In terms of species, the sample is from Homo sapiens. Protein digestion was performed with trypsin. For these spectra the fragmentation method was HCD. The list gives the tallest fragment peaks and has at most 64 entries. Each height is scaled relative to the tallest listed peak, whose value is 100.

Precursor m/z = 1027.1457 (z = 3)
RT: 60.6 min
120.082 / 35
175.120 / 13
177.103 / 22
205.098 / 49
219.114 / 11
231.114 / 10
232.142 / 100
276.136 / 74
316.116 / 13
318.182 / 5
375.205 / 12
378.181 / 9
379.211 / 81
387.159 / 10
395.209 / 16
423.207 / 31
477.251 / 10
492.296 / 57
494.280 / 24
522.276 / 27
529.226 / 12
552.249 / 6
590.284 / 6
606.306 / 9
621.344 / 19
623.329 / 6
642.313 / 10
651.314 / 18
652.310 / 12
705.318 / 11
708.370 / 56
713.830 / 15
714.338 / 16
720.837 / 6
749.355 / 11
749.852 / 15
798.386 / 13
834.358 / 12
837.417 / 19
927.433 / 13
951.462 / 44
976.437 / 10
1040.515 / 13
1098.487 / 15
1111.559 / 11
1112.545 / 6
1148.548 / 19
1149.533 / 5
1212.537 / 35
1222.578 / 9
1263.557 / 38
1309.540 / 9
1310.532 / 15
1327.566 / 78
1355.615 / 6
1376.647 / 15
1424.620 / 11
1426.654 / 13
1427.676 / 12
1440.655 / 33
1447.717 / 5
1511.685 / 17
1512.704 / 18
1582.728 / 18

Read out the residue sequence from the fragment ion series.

The neutral mass of the precursor (m/z 1027.1457, 3+) is 3078.415 Da.

Starting from water plus a proton (19.018), the y series reads from the C-terminus:
y1 175.120: +156.102 = R
y2 232.142: +57.022 = G
y3 379.211: +147.069 = F
y4 492.296: +113.085 = L/I
y5 621.344: +129.048 = E
y6 708.370: +87.026 = S
y7 837.417: +129.047 = E
y8 951.462: +114.045 = N
y9 1098.487: +147.025 = M(+15.99)
y10 1212.537: +114.050 = N
y11 1327.566: +115.029 = D
y12 1440.655: +113.089 = L/I
y13 1511.685: +71.030 = A
y14 1582.728: +71.043 = A
Intact peptide (MH+) less the final y ion: 1496.69 = a gap, left open

For the b series, read from the N-terminus and start from a proton (1.007):
b2 205.098: +204.091 = a gap (could be F + G, in either order)
b3 276.136: +71.038 = A
b4 423.207: +147.071 = F
b5 522.276: +99.069 = V
b6 651.314: +129.038 = E
b7 798.386: +147.072 = F
b8 927.433: +129.047 = E
b9 1040.515: +113.082 = L/I
b10 1111.559: +71.044 = A
b12 1355.615: +244.056 = a gap (could be D + E, in either order)
b13 1426.654: +71.039 = A

Given the precursor mass, the b ion at 1426.654 and the y ion at 1582.728 break bonds that are 71.05 apart: A

What the steps support is {204.091}AFVEFELA{244.056}AAAALDNM(ox)NESELFGR; they leave the rest open. L stands for leucine or isoleucine, which have the same mass.

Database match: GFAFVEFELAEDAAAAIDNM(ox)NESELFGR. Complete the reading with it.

Gap 204.091 -> GF (204.090)
Gap 244.056 -> ED (244.070)
Its calculated mass is 3078.392 Da, and the precursor gives 3078.415.

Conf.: confident, 99%
Annotation:
ion	m/z
y2	232.14
y3	379.21
y11	1327.57
b3	276.14
y4	492.30
y6	708.37
b2	205.10
y8	951.46
Imm-F	120.08
y10	1212.54
y12	1440.66
b4	423.21
b5	522.28
a5	494.28
a2	177.10
y7	837.42
y5	621.34
b6	651.31
y14	1582.73
y13	1511.69
a4	395.21
y12-CH4SO	1376.65
y11-NH3	1310.53
y9	1098.49
b9	1040.52
b8	927.43
internal AED	316.12
y1	175.12
b7	798.39
b13	1426.65
internal FA	219.11
b10	1111.56
y18-NH3^2+	976.44
y11-H2O	1309.54
b11-H2O	1222.58
b12	1355.62
y12^2+	720.84
internal AFV	318.18